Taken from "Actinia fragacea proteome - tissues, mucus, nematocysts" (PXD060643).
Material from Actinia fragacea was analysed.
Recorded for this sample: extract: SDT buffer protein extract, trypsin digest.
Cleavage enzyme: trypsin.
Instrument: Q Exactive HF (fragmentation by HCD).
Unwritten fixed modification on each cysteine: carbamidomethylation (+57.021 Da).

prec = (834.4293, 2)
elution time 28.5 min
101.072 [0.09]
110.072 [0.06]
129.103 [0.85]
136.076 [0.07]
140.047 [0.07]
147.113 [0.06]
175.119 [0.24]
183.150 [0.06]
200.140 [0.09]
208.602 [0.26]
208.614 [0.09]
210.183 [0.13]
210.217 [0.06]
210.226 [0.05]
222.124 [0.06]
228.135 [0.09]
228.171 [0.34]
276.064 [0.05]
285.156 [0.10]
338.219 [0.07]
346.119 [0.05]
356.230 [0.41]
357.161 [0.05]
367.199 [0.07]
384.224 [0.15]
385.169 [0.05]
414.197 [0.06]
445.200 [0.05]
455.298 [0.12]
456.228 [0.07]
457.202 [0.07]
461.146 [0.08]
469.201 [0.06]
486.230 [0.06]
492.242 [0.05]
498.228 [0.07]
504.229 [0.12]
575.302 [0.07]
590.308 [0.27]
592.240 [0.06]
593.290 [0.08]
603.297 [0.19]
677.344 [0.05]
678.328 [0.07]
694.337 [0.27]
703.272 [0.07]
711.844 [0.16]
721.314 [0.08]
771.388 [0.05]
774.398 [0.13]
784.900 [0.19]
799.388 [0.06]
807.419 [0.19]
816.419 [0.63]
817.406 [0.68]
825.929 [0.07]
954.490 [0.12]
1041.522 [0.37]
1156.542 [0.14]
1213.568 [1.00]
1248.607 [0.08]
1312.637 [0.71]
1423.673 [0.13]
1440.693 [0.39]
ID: VKQVGDSFITTETSR [0.90]
Intensity explained: 50%; Observed mass: 1666.844 Da; Stretches of unproven order: E12-S14
Annotated peaks: 101.072 (immonium Q), 175.119 (y(1)), 200.140 (int(QV-CO)), 228.135 (int(QV)), 228.171 (b(2)), 285.156 (int(QVG)), 338.219 (b(3)-H2O), 356.230 (b(3)), 455.298 (b(4)), 492.242 (y(4)), 593.290 (y(5)), 694.337 (y(6)), 711.844 (y(13)-H2O++), 784.900 (y(14)++), 807.419 (y(7)), 825.929 (precursor-NH3++), 954.490 (y(8)), 1041.522 (y(9)), 1156.542 (y(10)), 1213.568 (y(11)), 1312.637 (y(12)), 1423.673 (y(13)-NH3), 1440.693 (y(13))